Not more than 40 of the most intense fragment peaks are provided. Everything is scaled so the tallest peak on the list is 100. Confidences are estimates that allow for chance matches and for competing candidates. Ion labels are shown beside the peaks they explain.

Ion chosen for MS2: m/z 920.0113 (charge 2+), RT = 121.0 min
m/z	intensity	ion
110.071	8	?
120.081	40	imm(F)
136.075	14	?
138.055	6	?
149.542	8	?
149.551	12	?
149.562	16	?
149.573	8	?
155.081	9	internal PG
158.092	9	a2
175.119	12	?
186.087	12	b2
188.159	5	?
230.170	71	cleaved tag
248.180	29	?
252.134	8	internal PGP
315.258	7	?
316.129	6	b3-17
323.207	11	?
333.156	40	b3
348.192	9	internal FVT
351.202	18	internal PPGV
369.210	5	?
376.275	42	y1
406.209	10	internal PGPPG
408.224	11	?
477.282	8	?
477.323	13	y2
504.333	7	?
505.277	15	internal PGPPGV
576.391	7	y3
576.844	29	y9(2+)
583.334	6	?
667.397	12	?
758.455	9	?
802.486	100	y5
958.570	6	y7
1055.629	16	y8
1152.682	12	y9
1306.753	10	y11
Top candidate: NAFVTPGPPGVPEVTK(tmt), probability 99%
PTMs: a TMT 6/10/11-plex tag on K16
Molecular formula: C82[13C]4H136N19[15N]O24
Monoisotopic mass: 1838.0141 Da
Explained intensity: 71%
Cleavages seen: 10 of 15
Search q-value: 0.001
Observed mass: 1838.008 Da

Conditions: The biological material was derived from Sus scrofa domesticus. The sample: strain: Large White; material: myocardial tissue. Digested with trypsin. The peptide ions were fragmented by HCD; the mass spectrometer was Orbitrap Fusion.